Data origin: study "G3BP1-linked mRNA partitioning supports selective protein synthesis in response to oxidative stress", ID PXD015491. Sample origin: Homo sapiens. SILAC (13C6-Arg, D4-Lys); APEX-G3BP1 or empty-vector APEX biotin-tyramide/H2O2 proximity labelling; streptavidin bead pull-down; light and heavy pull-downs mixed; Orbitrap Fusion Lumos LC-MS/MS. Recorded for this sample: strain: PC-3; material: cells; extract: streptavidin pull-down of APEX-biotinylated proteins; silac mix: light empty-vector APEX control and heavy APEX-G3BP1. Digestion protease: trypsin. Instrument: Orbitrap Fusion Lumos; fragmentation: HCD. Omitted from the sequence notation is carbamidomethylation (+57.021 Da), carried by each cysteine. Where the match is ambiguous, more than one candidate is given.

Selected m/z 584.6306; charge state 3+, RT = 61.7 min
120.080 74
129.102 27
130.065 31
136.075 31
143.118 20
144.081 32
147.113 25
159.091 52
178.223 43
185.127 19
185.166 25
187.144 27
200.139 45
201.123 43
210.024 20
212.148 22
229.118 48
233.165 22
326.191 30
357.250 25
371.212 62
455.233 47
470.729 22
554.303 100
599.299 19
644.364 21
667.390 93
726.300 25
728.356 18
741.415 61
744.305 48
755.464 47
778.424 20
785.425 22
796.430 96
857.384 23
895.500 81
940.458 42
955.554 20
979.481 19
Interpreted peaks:
212.148  y2+
326.191  y3+
455.233  y4+
554.303  y5+
667.390  y6+
796.430  y7+
895.500  y8+
744.305  b7+
857.384  b8+
778.424  y7-H2O+
726.300  b7-H2O+
Call: EEVGEEAIVELVENGK(+8), probability 0.98
Theoretical neutral mass: 1750.8716 Da
Error: -0.9 ppm
Share of listed intensity explained: 38%
Cleavages seen: 8 of 15
From protein: Myosin-9 (MYH9, P35579)
Position in protein: 48-63
Organism: Homo sapiens
Order not fixed by the main ion series: E1-A7, G15-K16